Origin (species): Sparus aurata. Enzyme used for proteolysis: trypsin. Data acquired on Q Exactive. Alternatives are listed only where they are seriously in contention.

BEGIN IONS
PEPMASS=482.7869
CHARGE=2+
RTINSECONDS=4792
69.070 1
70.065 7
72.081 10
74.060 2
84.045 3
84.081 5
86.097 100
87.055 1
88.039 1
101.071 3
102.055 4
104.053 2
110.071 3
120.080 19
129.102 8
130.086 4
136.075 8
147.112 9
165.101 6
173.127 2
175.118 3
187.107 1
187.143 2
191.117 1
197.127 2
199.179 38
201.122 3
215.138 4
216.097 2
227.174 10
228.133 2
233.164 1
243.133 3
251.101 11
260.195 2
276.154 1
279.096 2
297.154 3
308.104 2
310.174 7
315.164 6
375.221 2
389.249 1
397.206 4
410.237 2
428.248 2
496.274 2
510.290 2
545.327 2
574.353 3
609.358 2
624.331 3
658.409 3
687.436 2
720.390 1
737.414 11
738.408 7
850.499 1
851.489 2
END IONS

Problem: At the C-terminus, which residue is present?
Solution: The residue is lysine (K).

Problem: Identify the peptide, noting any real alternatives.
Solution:
1) LLEIVSYK: probable, 90%

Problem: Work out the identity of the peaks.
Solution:
* 72.08 = imm(V)
* 84.05 = imm(E-H2O)
* 84.08 = imm(K-NH3)
* 86.10 = imm(L/I)
* 102.06 = imm(E)
* 129.10 = y_1-H2O
* 130.09 = y_1-NH3
* 136.08 = imm(Y)
* 147.11 = y_1
* 187.11 = int. VS
* 199.18 = a_2
* 215.14 = int. LE-CO
* 227.17 = b_2
* 243.13 = int. LE
* 251.10 = int. SY
* 310.17 = y_2
* 397.21 = y_3
* 496.27 = y_4
* 609.36 = y_5
* 720.39 = y_6-H2O
* 851.49 = y_7
Looks chimeric with: LIINSLYK, charge 2, m/z 482.30; its peaks: y_4 510.29, y_5 624.33, y_6 737.41, y_7 850.50